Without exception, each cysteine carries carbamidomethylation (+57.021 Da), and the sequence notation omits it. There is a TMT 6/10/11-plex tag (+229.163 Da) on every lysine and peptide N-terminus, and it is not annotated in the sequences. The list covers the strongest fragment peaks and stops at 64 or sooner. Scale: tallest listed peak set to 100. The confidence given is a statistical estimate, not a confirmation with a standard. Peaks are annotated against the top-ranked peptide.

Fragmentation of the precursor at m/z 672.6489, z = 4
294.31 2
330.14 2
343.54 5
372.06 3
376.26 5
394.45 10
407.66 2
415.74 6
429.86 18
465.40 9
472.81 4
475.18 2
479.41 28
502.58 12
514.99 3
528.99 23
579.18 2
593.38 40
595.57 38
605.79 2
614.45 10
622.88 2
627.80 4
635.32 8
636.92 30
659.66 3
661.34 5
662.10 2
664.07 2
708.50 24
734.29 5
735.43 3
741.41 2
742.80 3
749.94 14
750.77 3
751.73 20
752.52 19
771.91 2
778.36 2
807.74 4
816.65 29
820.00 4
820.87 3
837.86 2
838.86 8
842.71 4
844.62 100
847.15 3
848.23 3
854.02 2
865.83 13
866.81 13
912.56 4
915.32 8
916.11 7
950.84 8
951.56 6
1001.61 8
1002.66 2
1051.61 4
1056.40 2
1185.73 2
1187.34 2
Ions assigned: {"y1": 376.26, "b3++": 394.45, "b4++": 429.86, "b5++": 479.41, "y6++": 502.58, "b6++": 528.99, "b7++": 593.38, "y8++": 595.57, "b13+++": 614.45, "y3": 635.32, "b8++": 636.92, "y10++": 708.50, "b10++": 749.94, "y11++": 751.73, "b11++": 778.36, "y12++": 816.65, "y13++": 865.83, "y16++": 1001.61, "b7": 1185.73}
Suggested sequence: KVTAVVESPEGERIVCVK (confidence 99%)
PTMs: only the fixed ones | Formula: C110[13C]12H210N27[15N]3O34S | Precursor error: +0.2 ppm | Matched intensity: 54% | Bonds covered: 13 of 17 | Precursor neutral mass: 2686.566 Da

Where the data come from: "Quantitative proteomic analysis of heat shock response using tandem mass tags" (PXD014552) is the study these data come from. organism=Saccharomyces cerevisiae. The sample: run type: fraction series; method: TMT 2-plex, multinotch SPS-MS3, Orbitrap Fusion; fraction: fraction 1. Fragment tolerance: 0.5 m/z.